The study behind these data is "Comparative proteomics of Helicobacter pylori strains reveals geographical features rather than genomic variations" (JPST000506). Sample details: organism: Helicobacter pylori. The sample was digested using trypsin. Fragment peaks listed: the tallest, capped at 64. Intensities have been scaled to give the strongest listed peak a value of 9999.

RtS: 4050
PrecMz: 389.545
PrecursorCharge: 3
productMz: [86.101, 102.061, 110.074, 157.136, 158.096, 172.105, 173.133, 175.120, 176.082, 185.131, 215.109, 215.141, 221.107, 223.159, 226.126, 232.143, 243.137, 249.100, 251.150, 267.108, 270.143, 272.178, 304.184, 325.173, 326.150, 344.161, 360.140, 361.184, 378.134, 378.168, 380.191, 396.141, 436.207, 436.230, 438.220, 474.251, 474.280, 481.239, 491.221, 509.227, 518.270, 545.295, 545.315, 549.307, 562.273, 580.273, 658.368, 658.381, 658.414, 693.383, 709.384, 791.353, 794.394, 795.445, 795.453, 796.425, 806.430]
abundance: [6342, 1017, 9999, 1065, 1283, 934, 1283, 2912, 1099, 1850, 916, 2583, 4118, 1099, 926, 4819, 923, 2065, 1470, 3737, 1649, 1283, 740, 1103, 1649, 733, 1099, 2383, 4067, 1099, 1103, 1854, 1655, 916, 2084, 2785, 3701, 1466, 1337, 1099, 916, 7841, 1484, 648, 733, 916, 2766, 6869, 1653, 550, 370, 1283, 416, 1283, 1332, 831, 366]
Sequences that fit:
* LEEHLALEGR 99%
Monoisotopic mass: 1165.6091 Da
Intensity explained: 32%
Bonds covered: 7 of 9
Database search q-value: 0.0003
Species: Helicobacter pylori
Annotation:
175.12	y1
215.14	a2
232.14	y2
243.14	b2
344.16	y3-17
361.18	y3
380.19	int(EHL)
481.24	a4
491.22	b4-18
509.23	b4
518.27	y9-18^2
545.30	y5
658.38	y6
795.45	y7
806.43	b7